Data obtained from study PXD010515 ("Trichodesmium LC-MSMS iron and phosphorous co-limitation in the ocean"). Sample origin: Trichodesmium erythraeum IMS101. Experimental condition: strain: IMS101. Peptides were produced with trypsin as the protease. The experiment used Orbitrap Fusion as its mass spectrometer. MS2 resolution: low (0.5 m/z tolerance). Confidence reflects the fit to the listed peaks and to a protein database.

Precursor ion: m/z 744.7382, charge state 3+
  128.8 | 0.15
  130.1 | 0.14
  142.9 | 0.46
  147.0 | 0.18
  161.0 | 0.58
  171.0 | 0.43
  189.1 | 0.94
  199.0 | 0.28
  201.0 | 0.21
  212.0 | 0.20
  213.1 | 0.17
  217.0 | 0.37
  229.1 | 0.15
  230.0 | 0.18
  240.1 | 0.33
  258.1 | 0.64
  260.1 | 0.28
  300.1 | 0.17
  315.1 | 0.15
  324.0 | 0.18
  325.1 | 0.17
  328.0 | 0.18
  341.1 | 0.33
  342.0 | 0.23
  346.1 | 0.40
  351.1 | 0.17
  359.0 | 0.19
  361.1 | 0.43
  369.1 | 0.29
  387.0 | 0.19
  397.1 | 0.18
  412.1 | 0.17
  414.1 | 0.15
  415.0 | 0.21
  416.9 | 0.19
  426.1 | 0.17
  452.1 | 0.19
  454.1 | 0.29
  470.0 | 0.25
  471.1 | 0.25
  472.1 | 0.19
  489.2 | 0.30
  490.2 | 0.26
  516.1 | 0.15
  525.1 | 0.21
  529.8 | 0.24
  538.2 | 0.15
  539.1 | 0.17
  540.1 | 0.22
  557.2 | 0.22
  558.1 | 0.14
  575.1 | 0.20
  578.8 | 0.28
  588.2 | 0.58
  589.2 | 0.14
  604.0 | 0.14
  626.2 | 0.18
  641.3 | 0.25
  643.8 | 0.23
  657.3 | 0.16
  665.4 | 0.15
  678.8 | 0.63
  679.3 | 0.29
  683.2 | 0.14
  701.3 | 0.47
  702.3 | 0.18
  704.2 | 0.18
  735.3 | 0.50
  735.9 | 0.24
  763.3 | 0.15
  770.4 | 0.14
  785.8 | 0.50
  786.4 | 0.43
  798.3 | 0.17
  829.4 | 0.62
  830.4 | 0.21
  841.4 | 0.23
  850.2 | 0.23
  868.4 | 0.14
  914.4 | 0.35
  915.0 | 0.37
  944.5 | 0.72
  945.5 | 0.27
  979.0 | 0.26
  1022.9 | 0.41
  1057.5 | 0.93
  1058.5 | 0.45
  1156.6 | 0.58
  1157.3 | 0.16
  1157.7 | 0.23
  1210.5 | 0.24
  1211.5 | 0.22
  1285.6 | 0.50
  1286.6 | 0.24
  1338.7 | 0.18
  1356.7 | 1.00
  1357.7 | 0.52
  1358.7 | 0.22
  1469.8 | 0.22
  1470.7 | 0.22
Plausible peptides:
1. STSEEQTIAEVLDKLVQTLK, confident
Molecular formula: C96H166N24O36; Calculated mass: 2231.1897 Da; Precursor error: +1.4 ppm; Bonds covered: 18 of 19; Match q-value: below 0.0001; Protein match: NifX (nifX, Q9KJL6); Organism: Trichodesmium erythraeum; Measured neutral mass: 2231.193 Da
Assignments: y12 = 1356.7, b2 = 189.1, y9 = 1057.5, y8 = 944.5, y12^2 = 678.8, y7 = 829.4, y5 = 588.2, y10 = 1156.6, a2 = 161.0, y12 M+1 = 1357.7, y13^2 = 735.3, y11 = 1285.6, y14^2 = 785.8, y6 = 701.3, y9 M+1 = 1058.5, y3 = 361.1, b2-H2O = 171.0, y18^2 = 1022.9, y16^2 = 915.0, y4 = 489.2, y10^2 = 578.8, y2 = 260.1, y8 M+1 = 945.5, y17^2 = 979.0, b10-H2O^2 or y9^2 = 529.8, y11 M+1 = 1286.6, y11^2 = 643.8, y15^2 = 850.2, y13 = 1469.8, y13 M+1 = 1470.7, y7 M+1 = 830.4, y12-H2O = 1338.7, y1 = 147.0, b10^2 = 539.1, b7 = 763.3, b5-H2O = 516.1, y5 M+1 = 589.2